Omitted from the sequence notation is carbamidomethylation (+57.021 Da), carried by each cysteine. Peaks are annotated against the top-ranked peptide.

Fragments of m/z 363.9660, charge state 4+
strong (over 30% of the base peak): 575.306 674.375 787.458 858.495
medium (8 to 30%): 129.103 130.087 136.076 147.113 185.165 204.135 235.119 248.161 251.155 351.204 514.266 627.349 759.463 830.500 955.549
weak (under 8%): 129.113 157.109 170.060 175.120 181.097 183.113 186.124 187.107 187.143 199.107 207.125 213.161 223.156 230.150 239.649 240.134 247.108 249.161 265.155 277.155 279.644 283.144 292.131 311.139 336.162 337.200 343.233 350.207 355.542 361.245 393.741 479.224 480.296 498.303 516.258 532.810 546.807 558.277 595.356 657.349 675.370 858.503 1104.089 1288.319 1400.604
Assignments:
147.113  y1+
248.161  y2+
361.245  y3+
498.303  y4+
595.356  y5+
157.109  b2++
575.306  b4+
674.375  b5+
787.458  b6+
858.495  b7+
955.549  b8+
546.807  b9++
129.103  y1-H2O+
130.087  y1-NH3+
230.150  y2-H2O+
343.233  y3-H2O+
480.296  y4-H2O+
558.277  b4-NH3+
279.644  b4-NH3++
657.349  b5-NH3+
129.113  a1+
759.463  a6+
830.500  a7+
185.165  internal-VL-CO
207.125  internal-PH-CO
213.161  internal-VL
235.119  internal-PH
First choice: RRFDVLAPHLTK, 0.99
Calculated mass: 1451.8361 Da; Backbone bonds with an ion: 9 of 11; Stretches of unproven order: F3-D4

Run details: Species listed for the study: Homo sapiens and Mus musculus. Recorded for this sample: material: testis lysate; treatment: control IgG pull-down. Cleaved with trypsin. Data acquired on Orbitrap Fusion Lumos. Fragments with a clear isotope pattern were recalculated as singly charged ions.